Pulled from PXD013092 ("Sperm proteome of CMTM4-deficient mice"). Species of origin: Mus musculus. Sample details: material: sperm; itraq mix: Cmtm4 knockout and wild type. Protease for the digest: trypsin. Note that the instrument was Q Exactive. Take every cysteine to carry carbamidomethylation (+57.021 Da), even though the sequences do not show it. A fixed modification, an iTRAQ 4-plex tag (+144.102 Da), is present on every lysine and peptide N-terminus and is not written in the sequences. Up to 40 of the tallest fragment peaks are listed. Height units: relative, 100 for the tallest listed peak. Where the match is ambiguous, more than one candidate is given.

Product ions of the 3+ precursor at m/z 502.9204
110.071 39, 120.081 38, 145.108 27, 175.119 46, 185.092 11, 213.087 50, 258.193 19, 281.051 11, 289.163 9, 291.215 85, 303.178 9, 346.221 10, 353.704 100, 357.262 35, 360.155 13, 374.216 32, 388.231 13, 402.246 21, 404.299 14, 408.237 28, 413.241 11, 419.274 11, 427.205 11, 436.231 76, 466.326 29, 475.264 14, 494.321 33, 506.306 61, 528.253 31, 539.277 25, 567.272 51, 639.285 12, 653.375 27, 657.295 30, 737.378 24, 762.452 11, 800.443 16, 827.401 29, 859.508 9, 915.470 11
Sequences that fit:
* GSFMLGLETHDR - firm
Backbone bonds with an ion: 9 of 11
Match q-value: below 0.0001
From protein: COP9 signalosome complex subunit 5 (Cops5, O35864)
Precursor neutral mass: 1505.739 Da
Interpreted peaks: 110.07 = imm H, 120.08 = imm F, 145.11 = whole tag, 175.12 = y1, 289.16 = b2, 408.24 = a3, 413.24 = int. LGLE, 427.21 = y3, 436.23 = b3, 528.25 = y4, 539.28 = a4, 567.27 = b4, 639.29 = y5-H2O, 657.30 = y5, 737.38 = b6, 827.40 = y7